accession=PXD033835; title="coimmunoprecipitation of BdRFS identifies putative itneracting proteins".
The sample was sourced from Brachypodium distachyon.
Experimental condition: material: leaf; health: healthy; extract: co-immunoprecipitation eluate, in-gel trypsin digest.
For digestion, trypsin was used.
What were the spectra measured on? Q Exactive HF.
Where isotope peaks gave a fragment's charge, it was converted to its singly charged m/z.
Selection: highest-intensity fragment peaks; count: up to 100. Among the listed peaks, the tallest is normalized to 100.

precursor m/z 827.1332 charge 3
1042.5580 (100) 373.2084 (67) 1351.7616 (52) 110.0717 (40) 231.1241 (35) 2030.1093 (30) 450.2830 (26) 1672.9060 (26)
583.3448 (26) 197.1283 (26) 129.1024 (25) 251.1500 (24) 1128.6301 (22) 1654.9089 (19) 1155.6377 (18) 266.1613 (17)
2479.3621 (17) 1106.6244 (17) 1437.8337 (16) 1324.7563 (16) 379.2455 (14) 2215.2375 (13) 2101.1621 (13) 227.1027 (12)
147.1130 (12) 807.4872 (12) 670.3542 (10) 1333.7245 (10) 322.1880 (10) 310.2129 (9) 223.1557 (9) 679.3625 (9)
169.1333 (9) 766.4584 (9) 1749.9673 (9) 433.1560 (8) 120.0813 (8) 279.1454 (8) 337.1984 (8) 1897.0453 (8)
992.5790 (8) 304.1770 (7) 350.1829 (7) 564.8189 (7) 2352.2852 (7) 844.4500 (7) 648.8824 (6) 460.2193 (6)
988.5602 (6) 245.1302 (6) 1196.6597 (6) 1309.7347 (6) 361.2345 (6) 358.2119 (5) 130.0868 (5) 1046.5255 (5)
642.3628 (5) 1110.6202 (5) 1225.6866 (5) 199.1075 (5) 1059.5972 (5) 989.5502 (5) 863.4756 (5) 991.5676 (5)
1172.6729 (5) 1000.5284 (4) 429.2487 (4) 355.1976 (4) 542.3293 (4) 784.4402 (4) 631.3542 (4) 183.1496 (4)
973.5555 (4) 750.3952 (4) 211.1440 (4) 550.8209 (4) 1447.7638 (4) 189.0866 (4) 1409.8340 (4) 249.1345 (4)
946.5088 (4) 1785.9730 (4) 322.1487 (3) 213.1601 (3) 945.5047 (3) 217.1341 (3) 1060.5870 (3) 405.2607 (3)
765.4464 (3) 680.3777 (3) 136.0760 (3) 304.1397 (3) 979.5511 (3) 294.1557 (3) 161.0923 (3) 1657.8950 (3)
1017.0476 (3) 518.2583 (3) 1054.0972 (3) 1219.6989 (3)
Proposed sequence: KHLAPFLPSHPVIPTGGFPLPEK
Certainty: 0.99
Elemental formula: C120H183N29O28
Precursor mass error: -0.4 ppm
Explained intensity: 73%
Bond coverage: 16 of 22
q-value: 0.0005
Protein's organism: Brachypodium distachyon
Order taken from the database: P5-L7, P8-S9, P19-L20, P21-E22
Annotation: y1 (147.1130), y3 (373.2084), y5 (583.3448), y8 (844.4500), y9 (945.5047), y10 (1042.5580), y11 (1155.6377), y13 (1351.7616), y16 (1672.9060), y19 (2030.1093), y20 (2101.1621), y22^3 (784.4402), b2 (266.1613), b3 (379.2455), b4 (450.2830), b7 (807.4872), b9 (991.5676), b10 (1128.6301), b10^2 (564.8189), b11 (1225.6866), b12 (1324.7563), b13 (1437.8337), b17 (1749.9673), b18 (1897.0453), b20^2 (1054.0972), y1-H2O (129.1024), y1-NH3 (130.0868), y3-H2O (355.1976), y16-H2O (1654.9089), b2-NH3 (249.1345), b3-H2O (361.2345), b4-NH3^2 (217.1341), b9-H2O (973.5555), b10-H2O (1110.6202), a13 (1409.8340), internal-PV-CO (169.1333), internal-LP-CO (183.1496), internal-PV (197.1283), internal-PT (199.1075), internal-LP (211.1440), internal-VI (213.1601), internal-HL-CO (223.1557), internal-PE (227.1027), internal-PF (245.1302), internal-HL (251.1500), internal-PSH-H2O (304.1397), internal-PVI (310.2129), internal-PSH (322.1487), internal-HLA (322.1880), internal-PFL (358.2119), internal-LAPF (429.2487), internal-PTGGF (460.2193), internal-PSHPVI (631.3542), immonium H (110.0717), immonium F (120.0813), y9 iso1 (946.5088)